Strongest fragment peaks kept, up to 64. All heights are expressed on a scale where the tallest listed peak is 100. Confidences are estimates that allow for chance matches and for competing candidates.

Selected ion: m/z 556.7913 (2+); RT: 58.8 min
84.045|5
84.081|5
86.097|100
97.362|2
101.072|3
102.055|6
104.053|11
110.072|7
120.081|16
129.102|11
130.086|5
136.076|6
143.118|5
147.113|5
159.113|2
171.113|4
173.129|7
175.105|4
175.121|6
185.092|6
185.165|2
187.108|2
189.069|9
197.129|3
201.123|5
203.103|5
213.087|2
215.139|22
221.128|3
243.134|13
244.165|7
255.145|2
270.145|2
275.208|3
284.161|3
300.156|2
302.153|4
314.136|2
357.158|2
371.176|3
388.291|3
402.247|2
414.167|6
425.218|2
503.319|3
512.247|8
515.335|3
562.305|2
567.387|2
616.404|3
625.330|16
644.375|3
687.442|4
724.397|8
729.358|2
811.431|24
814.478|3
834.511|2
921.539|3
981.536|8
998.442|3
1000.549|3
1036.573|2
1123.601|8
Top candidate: MGISVLSSYR
Confidence: confident
Elemental formula: C48H81N13O15S
Mass error: -1.4 ppm
Explained intensity: 53%
Neutral mass: 1111.568 Da
Fragment ions: 175.121 y1; 425.218 y3; 512.247 y4; 625.330 y5; 724.397 y6; 811.431 y7; 981.536 y9; 189.069 b2; 302.153 b3; 371.176 b4-H2O; 143.118 GI-CO internal; 159.113 SV-CO internal; 171.113 GI internal; 173.129 IS-CO internal; 187.108 SV internal; 201.123 IS internal; 86.097 immonium L/I; 104.053 immonium M; 136.076 immonium Y

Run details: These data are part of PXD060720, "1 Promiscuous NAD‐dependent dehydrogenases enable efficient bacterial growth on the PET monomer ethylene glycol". Organism of origin: Paracoccus denitrificans SD1. Sample conditions: material: cells. The protein sample was treated with trypsin for digestion. Acquired on Orbitrap Exploris 480 with HCD.